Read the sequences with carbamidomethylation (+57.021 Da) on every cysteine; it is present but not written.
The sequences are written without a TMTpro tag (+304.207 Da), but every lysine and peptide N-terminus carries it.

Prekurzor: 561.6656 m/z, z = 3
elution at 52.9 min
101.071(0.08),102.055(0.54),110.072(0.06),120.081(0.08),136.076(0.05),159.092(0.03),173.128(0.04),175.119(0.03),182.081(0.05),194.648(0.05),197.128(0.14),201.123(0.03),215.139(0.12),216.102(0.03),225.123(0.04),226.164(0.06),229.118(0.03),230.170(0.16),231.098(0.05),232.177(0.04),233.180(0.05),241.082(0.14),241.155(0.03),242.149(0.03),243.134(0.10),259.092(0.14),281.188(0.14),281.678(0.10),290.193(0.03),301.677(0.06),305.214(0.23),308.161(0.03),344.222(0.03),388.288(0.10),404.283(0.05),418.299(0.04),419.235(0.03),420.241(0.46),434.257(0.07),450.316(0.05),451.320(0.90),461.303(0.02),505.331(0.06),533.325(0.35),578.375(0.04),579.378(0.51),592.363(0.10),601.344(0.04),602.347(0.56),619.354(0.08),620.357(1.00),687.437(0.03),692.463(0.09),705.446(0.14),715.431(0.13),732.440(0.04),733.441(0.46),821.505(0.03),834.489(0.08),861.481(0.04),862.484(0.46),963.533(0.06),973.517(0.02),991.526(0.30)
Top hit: DLSLEEIQK, probability 0.99
Explained intensity: 81% | Bonds covered: 8 of 8 | Order taken from the database: none
Peak assignments: 101.071 imm(Q), 102.055 imm(E), 173.128 int. LS-CO, 201.123 int. LS, 215.139 int. LE-CO, 225.123 int. LE-H2O, 226.164 y(1)^2+, 231.098 int. EE-CO, 241.082 int. EE-H2O, 242.149 int. IQ, 243.134 int. LE, 259.092 int. EE, 281.678 y(2)-NH3^2+, 290.193 y(2)^2+, 305.214 cleaved tag, 420.241 b(1), 451.320 y(1), 505.331 a(2), 533.325 b(2), 579.378 y(2), 592.363 a(3), 602.347 b(3)-H2O, 620.357 b(3), 692.463 y(3), 705.446 a(4), 715.431 b(4)-H2O, 733.441 b(4), 821.505 y(4), 834.489 a(5), 862.484 b(5), 963.533 a(6), 973.517 b(6)-H2O, 991.526 b(6)

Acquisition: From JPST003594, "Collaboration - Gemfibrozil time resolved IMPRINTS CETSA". Sample organism: Homo sapiens. PC3 cells treated with gemfibrozil or DMSO, heat-challenged at several temperatures, soluble proteins digested, TMT16 labelled and pooled per temperature, fractionated offline, analysed on a Q Exactive. Sample details: strain: PC3; fraction: 8. The digest was prepared with trypsin. Setup: Q Exactive, HCD.